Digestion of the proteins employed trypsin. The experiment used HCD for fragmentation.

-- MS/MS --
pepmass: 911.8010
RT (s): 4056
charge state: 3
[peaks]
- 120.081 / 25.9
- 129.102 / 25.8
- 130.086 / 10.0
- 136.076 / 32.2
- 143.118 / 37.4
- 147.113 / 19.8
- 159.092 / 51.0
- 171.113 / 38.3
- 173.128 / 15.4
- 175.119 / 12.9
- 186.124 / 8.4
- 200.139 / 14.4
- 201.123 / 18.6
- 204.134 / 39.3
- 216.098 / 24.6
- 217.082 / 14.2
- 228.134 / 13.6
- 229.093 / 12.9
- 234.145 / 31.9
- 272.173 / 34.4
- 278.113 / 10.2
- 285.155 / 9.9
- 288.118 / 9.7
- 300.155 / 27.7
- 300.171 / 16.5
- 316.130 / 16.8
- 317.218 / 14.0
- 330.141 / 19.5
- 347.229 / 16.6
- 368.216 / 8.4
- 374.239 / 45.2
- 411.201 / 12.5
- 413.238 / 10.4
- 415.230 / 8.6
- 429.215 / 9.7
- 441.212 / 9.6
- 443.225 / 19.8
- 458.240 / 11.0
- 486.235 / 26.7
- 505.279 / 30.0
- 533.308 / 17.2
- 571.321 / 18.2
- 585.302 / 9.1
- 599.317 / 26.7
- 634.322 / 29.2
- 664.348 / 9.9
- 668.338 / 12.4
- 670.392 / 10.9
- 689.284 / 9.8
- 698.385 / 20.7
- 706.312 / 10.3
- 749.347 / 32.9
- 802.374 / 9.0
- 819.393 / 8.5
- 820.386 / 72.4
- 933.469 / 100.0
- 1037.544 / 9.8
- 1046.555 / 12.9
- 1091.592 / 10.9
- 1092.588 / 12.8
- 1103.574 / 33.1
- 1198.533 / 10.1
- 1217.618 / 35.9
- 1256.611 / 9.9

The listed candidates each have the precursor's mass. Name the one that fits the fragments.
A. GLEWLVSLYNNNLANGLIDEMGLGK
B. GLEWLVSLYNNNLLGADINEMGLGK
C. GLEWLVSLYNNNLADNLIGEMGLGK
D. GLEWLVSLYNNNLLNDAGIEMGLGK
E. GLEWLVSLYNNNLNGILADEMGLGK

E = GLEWLVSLYNNNLNGILADEMGLGK. Per candidate, the matched b and y ions number 13 for A, 12 for B, 12 for C, 12 for D and 17 for E.

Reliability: 99%
Explained peaks:
  147.113 y(1)
  204.134 y(2)
  317.218 y(3)
  374.239 y(4)
  505.279 y(5)
  634.322 y(6)
  749.347 y(7)
  820.386 y(8)
  933.469 y(9)
  1046.555 y(10)
  1103.574 y(11)
  1217.618 y(12)
  171.113 b(2)
  300.155 b(3)
  486.235 b(4)
  599.317 b(5)
  698.385 b(6)
  129.102 y(1)-H2O
  130.086 y(1)-NH3
  186.124 y(2)-H2O
  802.374 y(8)-H2O
  143.118 a(2)
  458.240 a(4)
  571.321 a(5)
  670.392 a(6)
  173.128 int(SL-CO)
  200.139 int(NL-CO)
  201.123 int(SL)
  228.134 int(NL)
  229.093 int(NN)
  272.173 int(WL-CO)
  278.113 int(YN)
  285.155 int(LNG)
  300.171 int(WL)
  316.130 int(EW)
  411.201 int(LEW-H2O)
  413.238 int(ILAD)
  429.215 int(LEW)
  136.076 Imm-Y
  159.092 Imm-W